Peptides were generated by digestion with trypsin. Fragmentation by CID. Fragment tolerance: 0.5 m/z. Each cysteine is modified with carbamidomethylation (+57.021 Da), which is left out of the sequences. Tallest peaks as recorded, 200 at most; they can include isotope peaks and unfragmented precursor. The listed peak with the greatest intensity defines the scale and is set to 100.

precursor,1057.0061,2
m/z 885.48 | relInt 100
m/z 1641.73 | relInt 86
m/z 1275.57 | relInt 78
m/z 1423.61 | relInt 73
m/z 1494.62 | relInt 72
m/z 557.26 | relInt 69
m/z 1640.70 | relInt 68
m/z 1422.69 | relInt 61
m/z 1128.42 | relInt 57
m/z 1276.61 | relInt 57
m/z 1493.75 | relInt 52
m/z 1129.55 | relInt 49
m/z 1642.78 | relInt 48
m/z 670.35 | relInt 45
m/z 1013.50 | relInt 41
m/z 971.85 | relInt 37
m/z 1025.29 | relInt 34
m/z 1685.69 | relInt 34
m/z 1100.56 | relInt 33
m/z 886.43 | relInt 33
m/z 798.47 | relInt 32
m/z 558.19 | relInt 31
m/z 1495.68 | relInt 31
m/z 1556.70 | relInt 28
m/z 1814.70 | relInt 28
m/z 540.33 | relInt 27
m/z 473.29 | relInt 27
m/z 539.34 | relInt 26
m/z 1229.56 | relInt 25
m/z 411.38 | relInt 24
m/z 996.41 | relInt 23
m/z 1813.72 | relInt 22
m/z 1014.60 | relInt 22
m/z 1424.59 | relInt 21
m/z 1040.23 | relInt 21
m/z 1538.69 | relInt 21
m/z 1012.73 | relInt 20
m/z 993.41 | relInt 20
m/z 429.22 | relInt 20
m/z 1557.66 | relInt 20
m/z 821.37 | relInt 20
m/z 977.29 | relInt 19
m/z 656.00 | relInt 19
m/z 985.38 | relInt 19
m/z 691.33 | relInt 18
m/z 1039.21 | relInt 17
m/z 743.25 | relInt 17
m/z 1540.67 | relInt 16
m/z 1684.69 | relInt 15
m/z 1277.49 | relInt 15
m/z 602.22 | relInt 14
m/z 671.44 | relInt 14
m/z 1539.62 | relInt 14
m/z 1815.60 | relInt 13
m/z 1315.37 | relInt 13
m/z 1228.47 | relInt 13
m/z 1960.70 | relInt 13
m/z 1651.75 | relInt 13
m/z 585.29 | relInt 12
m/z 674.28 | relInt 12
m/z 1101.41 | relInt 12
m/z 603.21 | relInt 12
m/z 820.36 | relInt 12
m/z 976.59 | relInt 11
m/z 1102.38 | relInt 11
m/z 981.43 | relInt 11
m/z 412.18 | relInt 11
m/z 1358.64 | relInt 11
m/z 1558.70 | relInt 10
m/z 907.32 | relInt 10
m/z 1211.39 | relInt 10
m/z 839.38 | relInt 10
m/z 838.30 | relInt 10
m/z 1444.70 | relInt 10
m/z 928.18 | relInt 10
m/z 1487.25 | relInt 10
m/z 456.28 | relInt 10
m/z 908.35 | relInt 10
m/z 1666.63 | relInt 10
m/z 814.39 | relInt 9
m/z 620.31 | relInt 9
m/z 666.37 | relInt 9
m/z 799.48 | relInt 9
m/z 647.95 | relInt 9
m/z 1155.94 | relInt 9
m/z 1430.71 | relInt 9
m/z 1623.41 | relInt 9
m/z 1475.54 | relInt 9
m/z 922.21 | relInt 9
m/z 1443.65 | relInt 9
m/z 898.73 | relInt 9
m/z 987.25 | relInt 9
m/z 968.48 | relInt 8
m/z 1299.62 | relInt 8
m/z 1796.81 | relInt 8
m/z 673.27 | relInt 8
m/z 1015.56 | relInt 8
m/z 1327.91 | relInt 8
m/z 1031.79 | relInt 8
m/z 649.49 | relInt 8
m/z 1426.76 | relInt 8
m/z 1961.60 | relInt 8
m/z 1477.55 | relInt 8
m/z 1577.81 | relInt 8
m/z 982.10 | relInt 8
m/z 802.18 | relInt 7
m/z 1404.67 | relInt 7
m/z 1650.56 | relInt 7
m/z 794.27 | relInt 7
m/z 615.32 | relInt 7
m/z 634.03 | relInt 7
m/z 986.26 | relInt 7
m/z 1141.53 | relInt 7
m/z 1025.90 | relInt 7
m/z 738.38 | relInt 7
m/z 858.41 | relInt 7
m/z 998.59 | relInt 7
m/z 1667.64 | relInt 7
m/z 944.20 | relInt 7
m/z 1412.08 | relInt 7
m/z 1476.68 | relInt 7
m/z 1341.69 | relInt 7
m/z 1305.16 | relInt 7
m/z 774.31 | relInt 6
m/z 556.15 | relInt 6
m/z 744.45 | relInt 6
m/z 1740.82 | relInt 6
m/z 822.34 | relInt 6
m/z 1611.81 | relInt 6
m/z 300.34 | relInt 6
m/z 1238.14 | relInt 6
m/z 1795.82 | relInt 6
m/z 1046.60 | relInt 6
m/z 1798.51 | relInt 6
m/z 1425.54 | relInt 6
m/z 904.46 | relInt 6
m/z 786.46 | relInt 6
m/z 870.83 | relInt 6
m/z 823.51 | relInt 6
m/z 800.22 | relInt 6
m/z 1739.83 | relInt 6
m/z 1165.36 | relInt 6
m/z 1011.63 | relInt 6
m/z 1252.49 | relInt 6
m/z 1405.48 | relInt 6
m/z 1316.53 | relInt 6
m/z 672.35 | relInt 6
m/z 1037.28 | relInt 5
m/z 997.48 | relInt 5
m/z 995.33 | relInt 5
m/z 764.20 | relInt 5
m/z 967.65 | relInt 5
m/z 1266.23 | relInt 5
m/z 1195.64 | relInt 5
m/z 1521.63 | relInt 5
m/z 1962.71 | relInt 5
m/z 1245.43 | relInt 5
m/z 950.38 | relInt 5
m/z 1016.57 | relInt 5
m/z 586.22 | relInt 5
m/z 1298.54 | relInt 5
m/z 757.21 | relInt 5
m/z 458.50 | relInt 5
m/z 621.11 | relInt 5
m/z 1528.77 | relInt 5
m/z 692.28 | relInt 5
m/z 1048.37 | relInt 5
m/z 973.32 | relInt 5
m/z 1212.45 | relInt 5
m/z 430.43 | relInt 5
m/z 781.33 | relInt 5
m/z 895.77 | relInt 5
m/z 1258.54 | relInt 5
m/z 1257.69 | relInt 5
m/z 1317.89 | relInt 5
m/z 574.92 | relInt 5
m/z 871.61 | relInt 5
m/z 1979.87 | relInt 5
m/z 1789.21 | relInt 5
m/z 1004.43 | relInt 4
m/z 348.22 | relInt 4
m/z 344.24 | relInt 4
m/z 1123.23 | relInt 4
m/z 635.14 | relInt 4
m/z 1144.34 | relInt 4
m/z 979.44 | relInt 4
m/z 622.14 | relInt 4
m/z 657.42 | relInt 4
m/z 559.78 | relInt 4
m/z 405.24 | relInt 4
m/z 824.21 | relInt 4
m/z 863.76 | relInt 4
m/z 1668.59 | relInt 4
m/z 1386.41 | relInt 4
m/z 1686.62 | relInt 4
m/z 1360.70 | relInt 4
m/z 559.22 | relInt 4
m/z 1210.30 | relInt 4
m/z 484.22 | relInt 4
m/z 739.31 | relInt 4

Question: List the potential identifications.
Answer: ATSNVFAM(+15.99)FDQSQIQEFK(+6.02)
P(correct): 99%
Also possible: none close

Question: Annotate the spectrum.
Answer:
- y3, 429.22
- b5-NH3, 456.28
- b5, 473.29
- y4, 557.26
- y4 M+1, 558.19
- b6-H2O, 602.22
- b6, 620.31
- y5, 670.35
- y5 M+1, 671.44
- b7-H2O, 673.27
- b7-NH3, 674.28
- b7, 691.33
- b7 M+1, 692.28
- y6, 798.47
- y6 M+1, 799.48
- b8-H2O, 820.36
- b8-NH3, 821.37
- b8-NH3 M+1, 822.34
- b8, 838.30
- y7, 885.48
- y7 M+1, 886.43
- b9-NH3, 968.48
- b9, 985.38
- b9 M+1, 986.26
- y8, 1013.50
- y8 M+1, 1014.60
- b10, 1100.56
- b10 M+1, 1101.41
- y9, 1128.42
- y9 M+1, 1129.55
- b11-NH3, 1211.39
- b11-NH3 M+1, 1212.45
- b11, 1228.47
- y10-H2O, 1257.69
- y10-NH3, 1258.54
- y10, 1275.57
- y10 M+1, 1276.61
- b12-NH3, 1298.54
- y11-H2O, 1404.67
- y11-H2O M+1, 1405.48
- y11, 1422.69
- b13, 1443.65
- y12, 1493.75
- b14-H2O, 1538.69
- b14, 1556.70
- b14 M+1, 1557.66
- y13, 1640.70
- b15, 1684.69
- y14, 1739.83
- y14 M+1, 1740.82
- b16-H2O, 1795.82
- b16-NH3, 1796.81
- b16, 1813.72
- b16 M+1, 1814.70

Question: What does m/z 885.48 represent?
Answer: The m/z 885.48 peak is y7, meaning the last 7 residues (SQIQEFK), charge 1+.